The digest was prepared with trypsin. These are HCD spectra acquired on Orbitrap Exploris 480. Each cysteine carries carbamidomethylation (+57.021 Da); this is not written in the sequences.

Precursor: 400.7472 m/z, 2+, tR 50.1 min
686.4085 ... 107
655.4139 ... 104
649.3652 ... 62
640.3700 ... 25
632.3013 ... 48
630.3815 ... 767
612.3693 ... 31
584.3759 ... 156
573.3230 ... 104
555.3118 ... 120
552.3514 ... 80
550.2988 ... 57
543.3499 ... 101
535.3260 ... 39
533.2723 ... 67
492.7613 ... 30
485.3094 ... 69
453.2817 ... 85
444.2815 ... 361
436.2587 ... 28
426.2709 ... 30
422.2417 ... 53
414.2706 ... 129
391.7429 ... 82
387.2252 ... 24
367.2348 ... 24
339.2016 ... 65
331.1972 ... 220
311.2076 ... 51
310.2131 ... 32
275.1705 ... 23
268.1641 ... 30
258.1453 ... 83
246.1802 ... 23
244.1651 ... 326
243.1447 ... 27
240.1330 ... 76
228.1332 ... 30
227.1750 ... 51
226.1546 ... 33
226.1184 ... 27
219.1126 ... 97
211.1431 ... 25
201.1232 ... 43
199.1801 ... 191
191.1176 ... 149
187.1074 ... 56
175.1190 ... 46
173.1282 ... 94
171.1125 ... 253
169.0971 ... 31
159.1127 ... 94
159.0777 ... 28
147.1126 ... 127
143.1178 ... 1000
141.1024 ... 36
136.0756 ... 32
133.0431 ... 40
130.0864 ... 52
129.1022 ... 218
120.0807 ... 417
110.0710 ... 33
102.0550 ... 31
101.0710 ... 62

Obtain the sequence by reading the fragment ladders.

The precursor is at m/z 400.7472, its charge is 2+, and its neutral mass is 799.480 Da.

The y series is read from the C-terminus and starts from water plus a proton (19.018):
y1 147.1126: +128.0948 = K
y2 244.1651: +97.0525 = P
y3 331.1972: +87.0321 = S
y4 444.2815: +113.0843 = L/I
y5 543.3499: +99.0684 = V
y6 630.3815: +87.0316 = S
Spacing between the final y ion and MH+: 170.11 = a gap, perhaps A + V, or G + L/I

Start at 1.007 (a proton) and follow the b series from the N-terminus:
b2 171.1125: +170.1052 = a gap, perhaps A + V, or G + L/I
b3 258.1453: +87.0328 = S

So far the sequence reads (170.1052 Da)SVLSPK, with masses in place of the unread parts. Each L may be isoleucine.

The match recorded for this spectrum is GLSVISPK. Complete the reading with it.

The gap of 170.1052 is GL, calculated 170.106.
Total: 799.480 Da calculated, 799.480 Da from the precursor.

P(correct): 99%
Marked peaks:
y1-H2O: 129.1022
y1-NH3: 130.0864
a2: 143.1178
y1: 147.1126
internal SV-CO: 159.1127
internal SV-H2O: 169.0971
b2: 171.1125
internal LS-CO: 173.1282
internal SV: 187.1074
internal LS: 201.1232
y2-H2O: 226.1546
b3-H2O: 240.1330
y2: 244.1651
b3: 258.1453
y3: 331.1972
b4-H2O: 339.2016
internal SVIS: 387.2252
parent-H2O++: 391.7429
y4-H2O: 426.2709
y4: 444.2815
y5: 543.3499
y6-H2O: 612.3693
y6: 630.3815